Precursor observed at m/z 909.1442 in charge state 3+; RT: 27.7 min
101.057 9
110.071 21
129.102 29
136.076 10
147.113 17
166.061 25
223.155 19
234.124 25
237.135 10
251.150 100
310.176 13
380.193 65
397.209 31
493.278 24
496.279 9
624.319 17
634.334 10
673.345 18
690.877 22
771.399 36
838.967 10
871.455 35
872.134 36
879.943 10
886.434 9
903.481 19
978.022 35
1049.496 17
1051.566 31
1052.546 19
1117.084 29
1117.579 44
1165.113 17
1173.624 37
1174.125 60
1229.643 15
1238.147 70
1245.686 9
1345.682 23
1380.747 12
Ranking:
- LHELMFPDRKLPAKYDGFAVSYK | 0.99
PTMs: none; Elemental formula: C128H193N31O33S; Calculated monoisotopic mass: 2724.4098 Da; Precursor error: +0.4 ppm; Bonds covered: 14 of 22; Protein's organism: Akkermansia muciniphila; Measured neutral mass: 2724.411 Da; Residues whose order the peaks leave open: F6-K10, P12-K14, G17-A19
Peak identities: 110.071 = immonium H; 129.102 = y1-H2O+; 136.076 = immonium Y; 147.113 = y1+; 223.155 = a2+; 251.150 = b2+; 310.176 = y2+; 380.193 = b3+; 397.209 = y3+; 493.278 = b4+; 496.279 = y4+; 624.319 = b5+; 634.334 = b10++; 673.345 = y12++; 690.877 = b11++; 838.967 = b14++; 871.455 = y22+++; 886.434 = y8+; 978.022 = b16++; 1049.496 = y9+; 1051.566 = y18++; 1117.084 = y19++; 1117.579 = y19++ iso1; 1165.113 = b20++; 1173.624 = y20++; 1174.125 = y20++ iso1; 1238.147 = y21++; 1345.682 = y12+; 1380.747 = b11+

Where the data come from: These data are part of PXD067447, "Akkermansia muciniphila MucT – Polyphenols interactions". The material is from Akkermansia muciniphila ATCC BAA-835. Conditions of this sample: strain: MucT (ATCC BAA-835); material: cells; medium: basal medium; treatment: vehicle control; time: 21 h. Protein cleavage by trypsin. Fragment spectra were generated by HCD and measured on Orbitrap Exploris 480.